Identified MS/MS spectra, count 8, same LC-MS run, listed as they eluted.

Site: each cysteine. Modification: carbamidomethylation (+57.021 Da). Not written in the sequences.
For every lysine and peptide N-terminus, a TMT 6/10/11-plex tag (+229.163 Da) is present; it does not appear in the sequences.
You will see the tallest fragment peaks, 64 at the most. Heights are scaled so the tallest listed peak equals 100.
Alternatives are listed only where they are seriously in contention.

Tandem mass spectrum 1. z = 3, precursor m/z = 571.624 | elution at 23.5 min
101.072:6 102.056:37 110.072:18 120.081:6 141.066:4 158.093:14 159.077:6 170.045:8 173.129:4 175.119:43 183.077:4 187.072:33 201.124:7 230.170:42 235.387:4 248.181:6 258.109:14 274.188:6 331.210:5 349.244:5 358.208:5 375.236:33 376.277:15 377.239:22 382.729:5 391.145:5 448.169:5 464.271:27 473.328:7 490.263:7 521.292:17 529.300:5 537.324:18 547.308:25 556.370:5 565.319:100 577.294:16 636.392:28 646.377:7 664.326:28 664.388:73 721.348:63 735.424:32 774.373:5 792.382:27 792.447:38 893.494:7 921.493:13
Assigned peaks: 175.119: y1 +R | 274.188: y2 +V | 375.236: y3 +T | 490.263: y4 +D | 577.294: y5 +S | 664.326: y6 +S | 721.348: y7 +G | 792.382: y8 +A | 377.239: b1 +F | 464.271: b2 +S | 565.319: b3 +T | 664.388: b4 +V | 735.424: b5 +A | 792.447: b6 +G | 921.493: b7 +E | 158.093: y1-NH3 | 358.208: y3-NH3 | 774.373: y8-H2O | 547.308: b3-H2O | 646.377: b4-H2O | 349.244: a1 | 537.324: a3 | 636.392: a4 | 893.494: a7 | 159.077: internal-GE-CO | 173.129: internal-TV-CO | 187.072: internal-GE | 201.124: internal-TV | 258.109: internal-AGE | 391.145: internal-SSDT | 102.056: Imm-E | 120.081: Imm-F | 230.170: intact tag
Peptide matches: {"FSTVAGEAGSSDTVR": "99%"}
Precursor neutral mass: 1711.850 Da
Residues the ladder does not order: none

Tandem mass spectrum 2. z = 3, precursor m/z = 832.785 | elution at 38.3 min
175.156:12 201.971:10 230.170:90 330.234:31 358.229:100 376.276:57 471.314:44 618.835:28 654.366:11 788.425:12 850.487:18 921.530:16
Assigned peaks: 376.276: y1 +K | 654.366: y3 +YD | 850.487: y5 +PV | 921.530: y6 +A | 358.229: b1 +Q | 471.314: b2 +L | 788.425: b10²⁺ | 330.234: a1 | 230.170: intact tag
Peptide matches: {"QLPDGSFKEDAPVYDK": "90%"}
Precursor neutral mass: 2495.333 Da
Residues the ladder does not order: P3-D10, P12-V13, Y14-D15

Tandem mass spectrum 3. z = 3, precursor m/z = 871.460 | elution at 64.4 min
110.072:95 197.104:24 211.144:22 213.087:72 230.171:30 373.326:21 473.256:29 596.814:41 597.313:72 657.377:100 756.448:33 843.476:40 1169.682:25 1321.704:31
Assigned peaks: 1321.704: y13 | 473.256: b3 +AGD | 657.377: b5 +AL | 756.448: b6 +V | 843.476: b7 +S | 596.814: b10²⁺ +HPD | 211.144: internal-PL | 213.087: internal-PD | 110.072: Imm-H | 230.171: intact tag
Peptide matches: {"AGDALVSHPDVPLISFTGSTATAR": "90%"}
Precursor neutral mass: 2611.358 Da
Residues the ladder does not order: A1-D3, A4-L5, H8-D10, P12-R24

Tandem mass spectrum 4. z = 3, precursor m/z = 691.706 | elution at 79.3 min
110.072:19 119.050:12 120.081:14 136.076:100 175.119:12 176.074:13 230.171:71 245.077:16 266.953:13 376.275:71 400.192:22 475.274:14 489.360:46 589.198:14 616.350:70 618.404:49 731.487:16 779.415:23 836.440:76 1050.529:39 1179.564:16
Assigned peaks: 376.275: y1 +K | 489.360: y2 +I | 618.404: y3 +E | 731.487: y4 +L | 616.350: b4 | 779.415: b5 +Y | 836.440: b6 +G | 1050.529: b8 +VD | 1179.564: b9 +E | 475.274: a3 | 245.077: internal-DE | 136.076: Imm-Y | 230.171: intact tag
Peptide matches: {"EGSIYGVDEYLEIK": "99%"}
Precursor neutral mass: 2072.096 Da
Residues the ladder does not order: E1-I4, V7-D8

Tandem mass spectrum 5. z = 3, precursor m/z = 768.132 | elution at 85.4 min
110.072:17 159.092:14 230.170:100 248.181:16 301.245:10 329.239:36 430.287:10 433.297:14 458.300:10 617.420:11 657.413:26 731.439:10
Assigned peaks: 433.297: y2 +GK | 617.420: y4 +LA | 731.439: y10²⁺ | 329.239: b1 +V | 430.287: b2 +T | 657.413: b4 +VQ | 301.245: a1 | 230.170: intact tag
Peptide matches: {"VTVQALSGLKDDLAGK": "90%"}
Precursor neutral mass: 2301.374 Da
Residues the ladder does not order: V3-Q4, A5-L6, S7-D12, L13-A14, G15-K16

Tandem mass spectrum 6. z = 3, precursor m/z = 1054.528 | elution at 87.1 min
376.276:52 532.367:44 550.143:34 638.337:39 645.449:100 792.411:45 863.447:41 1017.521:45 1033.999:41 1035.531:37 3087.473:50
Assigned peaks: 376.276: y1 +K | 532.367: y3 +GV | 645.449: y4 +L | 638.337: b4 | 792.411: b6 +PG | 863.447: b7 +A | 1035.531: b9 +AT | 1017.521: b9-H2O
Peptide matches: {"YTSGPGAATIYPAAGGSDDWAYDLGVK": "90%"}
Precursor neutral mass: 3160.562 Da
Residues the ladder does not order: Y1-G4, P5-G6, A8-T9, I10-D23, G25-V26

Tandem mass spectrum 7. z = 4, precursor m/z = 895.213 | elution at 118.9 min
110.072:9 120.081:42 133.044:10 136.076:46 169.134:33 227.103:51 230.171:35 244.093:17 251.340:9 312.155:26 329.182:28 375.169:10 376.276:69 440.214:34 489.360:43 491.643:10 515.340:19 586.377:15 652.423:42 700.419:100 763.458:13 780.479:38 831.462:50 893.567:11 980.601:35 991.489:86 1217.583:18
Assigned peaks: 376.276: y1 +K | 489.360: y2 +L | 652.423: y3 +Y | 780.479: y4 +Q | 893.567: y5 +I | 980.601: y6 +S | 515.340: b3 +ATI | 586.377: b4 +A | 700.419: b5 +N | 831.462: b6 +M | 991.489: b7 +C | 1217.583: b9 +PE | 763.458: y4-NH3 | 227.103: internal-PE | 244.093: internal-DQ | 312.155: internal-PVD | 329.182: internal-QIS | 440.214: internal-PVDQ | 120.081: Imm-F | 133.044: Imm-C(cam) | 136.076: Imm-Y | 230.171: intact tag
Peptide matches: {"ATIANMCPEYGATAAFFPVDQISIQYLK": "90%"}
Precursor neutral mass: 3576.823 Da
Residues the ladder does not order: A1-I3, P8-E9, Y10-I22

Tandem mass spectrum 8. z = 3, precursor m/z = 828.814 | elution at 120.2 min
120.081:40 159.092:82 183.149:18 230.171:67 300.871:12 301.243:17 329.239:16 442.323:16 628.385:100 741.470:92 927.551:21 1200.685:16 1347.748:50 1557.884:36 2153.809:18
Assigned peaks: 1200.685: y9 | 1347.748: y10 +F | 1557.884: y12 +PL | 329.239: b1 +V | 442.323: b2 +L | 628.385: b4 +GE | 741.470: b5 +L | 927.551: b6 +W | 301.243: a1 | 120.081: Imm-F | 159.092: Imm-W | 230.171: intact tag
Peptide matches: {"VLGELWPLFGGNLTKPER": "90%"}
Precursor neutral mass: 2483.420 Da
Residues the ladder does not order: G3-E4, P7-L8, G10-R18

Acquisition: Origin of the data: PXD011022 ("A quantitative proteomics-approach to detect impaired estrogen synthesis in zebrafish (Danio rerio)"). Biological source: Danio rerio. Tissue homogenized in urea/thiourea/CHAPS/TEAB; TCEP reduction, iodoacetamide alkylation, overnight trypsin digestion; TMT-6plex labelling and pooling; nanoLC gradient 5–95% acetonitrile, data-dependent acquisition on Q Exactive. Sample details: material: liver; time: 21 days exposure. The protease used was trypsin. The instrument was Q Exactive.